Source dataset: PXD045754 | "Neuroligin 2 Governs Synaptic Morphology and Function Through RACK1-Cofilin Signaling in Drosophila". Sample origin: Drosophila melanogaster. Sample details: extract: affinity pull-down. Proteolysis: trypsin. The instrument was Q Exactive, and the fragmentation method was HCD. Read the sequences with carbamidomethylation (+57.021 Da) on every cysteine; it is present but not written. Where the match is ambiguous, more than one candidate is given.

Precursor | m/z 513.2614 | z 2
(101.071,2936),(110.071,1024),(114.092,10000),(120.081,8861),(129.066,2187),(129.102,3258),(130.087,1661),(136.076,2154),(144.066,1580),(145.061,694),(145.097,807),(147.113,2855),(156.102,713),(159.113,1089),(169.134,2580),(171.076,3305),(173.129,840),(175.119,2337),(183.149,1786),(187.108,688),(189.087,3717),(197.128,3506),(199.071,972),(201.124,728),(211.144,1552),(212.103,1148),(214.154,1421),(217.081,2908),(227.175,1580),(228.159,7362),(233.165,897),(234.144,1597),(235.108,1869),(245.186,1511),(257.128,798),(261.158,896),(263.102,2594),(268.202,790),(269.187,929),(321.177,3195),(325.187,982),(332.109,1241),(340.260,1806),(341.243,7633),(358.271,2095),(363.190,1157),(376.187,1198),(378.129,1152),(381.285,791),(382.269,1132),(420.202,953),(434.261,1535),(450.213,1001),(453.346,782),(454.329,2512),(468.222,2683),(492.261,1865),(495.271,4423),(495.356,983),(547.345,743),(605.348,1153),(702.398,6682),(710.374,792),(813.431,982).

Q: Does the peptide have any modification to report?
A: The answer is no.

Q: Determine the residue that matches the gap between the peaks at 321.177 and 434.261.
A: Difference 113.084, in line with leucine or isoleucine (L/I) (residue mass 113.084).

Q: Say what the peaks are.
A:
y1	147.113
y2	234.144
y3	321.177
y4	434.261
y5	547.345
b2	217.081
b3	332.109
y1-H2O	129.102
y1-NH3	130.087
b2-H2O	199.071
a2	189.087
internal DFL	376.187
internal DDF	378.129
immonium F	120.081

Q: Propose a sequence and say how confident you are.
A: {"TDDFLLSSK": "99%"}

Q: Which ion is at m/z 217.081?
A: Assignment for m/z 217.081: b2, i.e. the first 2 residues (TD), charge 1+.